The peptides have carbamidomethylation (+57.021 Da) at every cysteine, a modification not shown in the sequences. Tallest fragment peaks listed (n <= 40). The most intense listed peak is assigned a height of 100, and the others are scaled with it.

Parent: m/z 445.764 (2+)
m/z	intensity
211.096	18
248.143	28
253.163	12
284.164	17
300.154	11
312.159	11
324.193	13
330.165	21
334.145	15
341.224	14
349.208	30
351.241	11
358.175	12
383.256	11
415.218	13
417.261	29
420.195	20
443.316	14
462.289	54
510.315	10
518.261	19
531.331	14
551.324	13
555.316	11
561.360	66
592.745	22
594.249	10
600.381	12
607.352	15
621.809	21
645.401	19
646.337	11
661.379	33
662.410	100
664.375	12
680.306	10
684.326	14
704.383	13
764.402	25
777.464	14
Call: DLTVLTTK, probability 99%
Modifications: none
Formula: C39H71N9O14
Theoretical neutral mass: 889.5120 Da
Backbone bonds with an ion: 4 of 7
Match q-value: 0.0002
Precursor neutral mass: 889.513 Da
Residues the ladder does not order: D1-L2, T6-K8
Peaks accounted for: 662.410 (y_6+); 561.360 (y_5+); 462.289 (y_4+); 349.208 (y_3+); 330.165 (b_3+); 312.159 (b_3-H2O+)

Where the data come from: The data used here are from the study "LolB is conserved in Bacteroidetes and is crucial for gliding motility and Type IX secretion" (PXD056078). The sample derives from Flavobacterium johnsoniae. The sample was digested using trypsin. The data come from timsTOF Pro.